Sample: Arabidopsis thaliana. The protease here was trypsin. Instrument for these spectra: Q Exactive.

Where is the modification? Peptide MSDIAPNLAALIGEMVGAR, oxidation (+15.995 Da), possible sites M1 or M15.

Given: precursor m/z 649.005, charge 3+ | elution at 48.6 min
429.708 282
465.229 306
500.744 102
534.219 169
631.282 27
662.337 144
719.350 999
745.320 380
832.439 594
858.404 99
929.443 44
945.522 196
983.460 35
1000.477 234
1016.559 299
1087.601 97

y7 at 719.350, b7 at 745.320 and y8 at 832.439 will fit M1 but will not fit M15. M1 carries the modification: M[Oxidation]SDIAPNLAALIGEMVGAR.

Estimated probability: 99%
Annotation: y6 (662.34), y7 (719.35), y8 (832.44), y9 (945.52), y10 (1016.56), y11 (1087.60), b5 (534.22), b6 (631.28), b7 (745.32), b8 (858.40), b9 (929.44), b10 (1000.48), b10-NH3 (983.46)